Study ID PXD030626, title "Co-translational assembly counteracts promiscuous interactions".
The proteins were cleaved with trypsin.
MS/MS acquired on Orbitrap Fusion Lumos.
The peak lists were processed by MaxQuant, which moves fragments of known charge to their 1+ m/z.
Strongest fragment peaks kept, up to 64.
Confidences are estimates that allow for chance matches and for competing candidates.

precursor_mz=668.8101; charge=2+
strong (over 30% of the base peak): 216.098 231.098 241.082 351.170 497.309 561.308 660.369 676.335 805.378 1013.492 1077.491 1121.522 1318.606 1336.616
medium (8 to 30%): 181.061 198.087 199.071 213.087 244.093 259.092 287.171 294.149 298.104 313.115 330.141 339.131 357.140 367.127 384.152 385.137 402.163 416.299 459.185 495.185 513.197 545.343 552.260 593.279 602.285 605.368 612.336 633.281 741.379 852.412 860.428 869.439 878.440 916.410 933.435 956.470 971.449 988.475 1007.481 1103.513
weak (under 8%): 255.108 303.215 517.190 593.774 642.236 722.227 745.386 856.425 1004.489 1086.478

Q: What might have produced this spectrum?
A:
1. SQNEW(+31.99)DELRK [probable, 90%]

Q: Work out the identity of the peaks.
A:
- b2-H2O, 198.087
- b2-NH3, 199.071
- b2, 216.098
- y2, 303.215
- b3-NH3, 313.115
- b3, 330.141
- y3, 416.299
- b4, 459.185
- y4, 545.343
- y8-H2O++, 552.260
- y5, 660.369
- y6-H2O, 860.428
- y6, 878.440
- y7, 1007.481
- y8-H2O, 1103.513
- y8, 1121.522
- precursor, 1336.616

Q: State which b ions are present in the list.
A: b2, b3 and b4.

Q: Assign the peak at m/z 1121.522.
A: Assignment for m/z 1121.522: y8, i.e. the last 8 residues (NEWDELRK), charge 1+.